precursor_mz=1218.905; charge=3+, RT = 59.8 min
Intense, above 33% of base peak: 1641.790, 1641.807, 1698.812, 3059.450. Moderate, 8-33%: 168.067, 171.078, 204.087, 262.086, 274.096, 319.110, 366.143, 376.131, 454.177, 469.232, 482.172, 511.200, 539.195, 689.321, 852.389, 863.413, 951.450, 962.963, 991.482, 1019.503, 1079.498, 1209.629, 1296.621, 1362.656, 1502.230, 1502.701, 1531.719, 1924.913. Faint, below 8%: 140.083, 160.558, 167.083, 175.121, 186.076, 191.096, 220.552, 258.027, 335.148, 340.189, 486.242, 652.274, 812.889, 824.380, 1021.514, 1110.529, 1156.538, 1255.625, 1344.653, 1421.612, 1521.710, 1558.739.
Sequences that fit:
1. (cam)-TC(cam)GYIPELEYGYVQPSVPPYQHGVSVEVNC(cam)R	unlikely
Observed mass: 3653.693 Da
Fragment assignments:
- 175.121: y1
- 319.110: b2
- 335.148: y2
- 340.189: IPE internal
- 376.131: b3
- 469.232: PELE internal
- 511.200: a4
- 539.195: b4
- 652.274: b5
- 689.321: PELEYG internal
- 812.889: y14-NH3++
- 863.413: y7
- 962.963: y17++
- 1019.503: y9
- 1156.538: y10
- 1502.230: y26++
- 1558.739: y27++
- 1641.790: y14
- 1924.913: y17

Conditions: The material is from Homo sapiens. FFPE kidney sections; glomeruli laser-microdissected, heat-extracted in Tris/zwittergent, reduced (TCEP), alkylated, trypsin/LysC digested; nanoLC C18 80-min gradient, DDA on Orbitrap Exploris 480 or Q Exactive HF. Sample details: material: laser-microdissected glomeruli (FFPE kidney biopsy); clinical group: C3 glomerulonephritis. Proteolysis was carried out with trypsin.